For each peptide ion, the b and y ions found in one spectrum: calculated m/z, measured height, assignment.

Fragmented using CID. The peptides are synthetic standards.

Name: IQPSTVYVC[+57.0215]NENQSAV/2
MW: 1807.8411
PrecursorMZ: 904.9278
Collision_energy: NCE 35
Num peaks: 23
276.16 1 y3
339.20 1 b3
404.21 1 y4
426.23 1 b4
518.26 4 y5
527.28 4 b5
626.35 55 b6
647.30 7 y6
761.34 14 y7
789.41 40 b7
888.48 100 b8
921.37 64 y8
1020.44 43 y9
1048.51 23 b9
1162.56 3 b10
1183.50 83 y10
1282.57 11 y11
1291.60 10 b11
1383.62 3 y12
1405.64 3 b12
1533.70 9 b13
1567.71 2 y14
1620.73 1 b14

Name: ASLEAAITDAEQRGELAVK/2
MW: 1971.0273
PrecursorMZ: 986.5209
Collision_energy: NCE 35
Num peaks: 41
317.22 3 y3
401.20 10 b4
430.30 10 y4
472.24 18 b5
515.29 15 y9²⁺
543.28 16 b6
608.32 12 y11²⁺
616.37 7 y6
656.36 19 b7
658.84 14 y12²⁺
707.35 22 b14²⁺
715.39 16 y13²⁺
750.90 29 y14²⁺
757.41 21 b8
771.87 27 b15²⁺
772.47 43 y7
786.42 45 y15²⁺
828.42 71 b16²⁺
850.94 39 y16²⁺
863.93 52 b17²⁺
872.44 55 b9
900.53 51 y8
907.49 47 y17²⁺
913.47 73 b18²⁺
1029.57 29 y9
1072.52 21 b11
1100.61 100 y10
1200.57 40 b12
1215.63 65 y11
1316.68 68 y12
1356.68 32 b13
1413.70 19 b14
1429.76 31 y13
1500.80 18 y14
1542.74 44 b15
1571.84 12 y15
1655.82 11 b16
1700.88 22 y16
1726.86 30 b17
1813.97 2 y17
1825.93 42 b18

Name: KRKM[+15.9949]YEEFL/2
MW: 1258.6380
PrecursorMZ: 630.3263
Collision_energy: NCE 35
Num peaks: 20
279.17 8 y2
285.20 3 b2
362.20 1 b5²⁺
408.21 2 y3
413.30 3 b3
426.72 4 b6²⁺
488.23 1 y7²⁺
491.24 28 b7²⁺
537.26 1 y4
560.33 4 b4
564.78 100 b8²⁺
566.28 8 y8²⁺
700.32 1 y5
723.40 4 b5
847.35 1 y6
852.44 9 b6
975.45 3 y7
981.48 10 b7
1128.55 1 b8
1131.55 1 y8

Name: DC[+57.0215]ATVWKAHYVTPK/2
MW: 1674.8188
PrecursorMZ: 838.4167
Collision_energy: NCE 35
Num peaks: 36
244.17 11 y2
276.06 5 b2
345.21 17 y3
347.10 5 b3
408.22 1 y7²⁺
431.20 4 b7²⁺
444.28 4 y4
448.15 7 b4
472.27 2 y8²⁺
535.25 1 b9²⁺
547.22 6 b5
565.31 6 y9²⁺
607.34 12 y5
614.85 3 y10²⁺
616.78 4 b10²⁺
665.37 13 y11²⁺
666.31 5 b11²⁺
700.89 11 y12²⁺
716.84 7 b12²⁺
733.30 9 b6
744.40 22 y6
765.36 8 b13²⁺
780.90 100 y13²⁺
815.44 40 y7
861.39 2 b7
932.43 12 b8
943.54 32 y8
1069.49 11 b9
1129.62 61 y9
1228.68 13 y10
1232.55 7 b10
1329.73 6 y11
1331.62 32 b11
1400.77 2 y12
1432.67 44 b12
1529.72 1 b13

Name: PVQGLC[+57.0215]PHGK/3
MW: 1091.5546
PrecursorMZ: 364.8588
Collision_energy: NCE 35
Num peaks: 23
147.11 1 y1
171.10 2 y3²⁺
197.13 27 b2
204.13 11 y2
219.63 14 y4²⁺
299.64 21 y5²⁺
325.19 21 b3
341.19 9 y3
356.18 5 y6²⁺
382.21 23 b4
384.69 33 y7²⁺
438.25 100 y4
445.22 7 b8²⁺
448.72 64 y8²⁺
473.73 2 b9²⁺
495.29 41 b5
498.26 37 y9²⁺
598.28 21 y5
655.32 3 b6
711.36 2 y6
752.38 1 b7
768.38 8 y7
896.44 1 y8

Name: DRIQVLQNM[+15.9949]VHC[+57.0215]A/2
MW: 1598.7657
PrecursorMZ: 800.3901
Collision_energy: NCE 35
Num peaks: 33
250.09 6 y2
272.14 3 b2
363.22 1 b6²⁺
374.15 1 y6²⁺
385.22 2 b3
387.14 32 y3
427.25 1 b7²⁺
438.18 4 y7²⁺
484.27 3 b8²⁺
486.21 7 y4
513.28 11 b4
544.25 2 y9²⁺
557.79 12 b9²⁺
607.32 3 b10²⁺
608.28 3 y10²⁺
612.35 27 b5
633.25 6 y5
675.85 87 b11²⁺
725.43 39 b6
742.88 80 y12²⁺
747.29 32 y6
755.87 100 b12²⁺
853.49 25 b7
875.35 7 y7
967.53 13 b8
988.43 19 y8
1087.50 8 y9
1114.57 12 b9
1213.64 61 b10
1215.56 5 y10
1328.64 3 y11
1350.69 9 b11
1484.75 1 y12

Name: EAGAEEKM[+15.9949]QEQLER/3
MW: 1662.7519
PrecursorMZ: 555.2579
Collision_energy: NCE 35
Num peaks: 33
175.12 5 y1
201.09 3 b2
209.13 1 y3²⁺
258.11 10 b3
273.16 7 y4²⁺
304.16 19 y2
329.15 3 b4
337.68 4 y5²⁺
358.17 1 b7²⁺
401.71 10 y6²⁺
417.25 33 y3
431.68 18 b8²⁺
458.19 3 b5
475.22 7 y7²⁺
495.71 3 b9²⁺
539.27 33 y8²⁺
545.30 100 y4
560.23 2 b10²⁺
587.23 3 b6
603.79 54 y9²⁺
624.26 3 b11²⁺
668.31 57 y10²⁺
674.35 23 y5
680.81 2 b12²⁺
703.83 5 y11²⁺
715.33 1 b7
732.34 36 y12²⁺
745.33 6 b13²⁺
767.86 1 y13²⁺
802.41 11 y6
862.36 3 b8
949.44 1 y7
990.42 1 b9

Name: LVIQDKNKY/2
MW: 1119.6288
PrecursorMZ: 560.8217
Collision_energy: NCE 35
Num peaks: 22
182.08 7 y1
213.16 26 b2
310.18 16 y2
326.24 5 b3
334.17 2 y5²⁺
349.22 1 b6²⁺
398.20 6 y6²⁺
406.24 3 b7²⁺
424.22 8 y3
454.30 3 b4
454.75 75 y7²⁺
470.28 29 b8²⁺
504.28 16 y8²⁺
552.31 100 y4
569.33 3 b5
667.34 17 y5
697.42 4 b6
795.40 17 y6
811.47 12 b7
908.48 36 y7
939.56 8 b8
1007.55 1 y8

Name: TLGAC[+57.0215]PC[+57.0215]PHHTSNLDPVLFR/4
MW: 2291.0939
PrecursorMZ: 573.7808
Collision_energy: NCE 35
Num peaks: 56
175.12 1 y1
215.14 6 b2
218.14 1 y3²⁺
272.16 1 b3
316.20 22 y5²⁺
322.19 1 y2
343.20 1 b4
373.71 3 y6²⁺
377.83 1 b10³⁺
411.51 1 b11³⁺
430.26 1 y7²⁺
435.27 7 y3
440.53 1 b12³⁺
478.54 2 b13³⁺
487.28 1 y8²⁺
503.23 1 b5
516.23 2 b14³⁺
534.34 4 y4
554.58 49 b15³⁺
564.95 8 y14³⁺
566.24 1 b10²⁺
581.32 1 y10²⁺
586.93 1 b16³⁺
597.30 2 y15³⁺
616.77 1 b11²⁺
619.95 2 b17³⁺
631.39 22 y5
650.64 3 y16³⁺
657.65 1 b18³⁺
660.28 2 b12²⁺
674.32 2 y17³⁺
693.33 100 y18³⁺
706.67 1 b19³⁺
717.31 3 b13²⁺
718.38 2 y12²⁺
731.02 2 y19³⁺
746.42 7 y6
760.31 5 b7
766.90 2 y13²⁺
773.85 3 b14²⁺
831.36 32 b15²⁺
857.36 1 b8
859.50 1 y7
879.89 1 b16²⁺
895.44 2 y15²⁺
929.42 1 b17²⁺
973.55 1 y8
975.46 1 y16²⁺
985.96 1 b18²⁺
994.42 1 b9
1010.98 1 y17²⁺
1059.50 1 b19²⁺
1060.58 1 y9
1131.48 1 b10
1161.63 1 y10
1319.56 1 b12

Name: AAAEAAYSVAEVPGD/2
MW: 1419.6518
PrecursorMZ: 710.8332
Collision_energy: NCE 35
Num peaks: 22
214.12 1 b3
288.12 62 y3
343.16 1 b4
387.19 12 y4
414.20 1 b5
485.24 5 b6
516.23 3 y5
587.27 22 y6
648.30 16 b7
686.34 6 y7
735.33 3 b8
773.37 17 y8
834.40 15 b9
905.44 5 b10
936.43 7 y9
1007.47 2 y10
1034.48 17 b11
1078.51 2 y11
1133.55 100 b12
1207.55 1 y12
1230.60 1 b13
1287.62 1 b14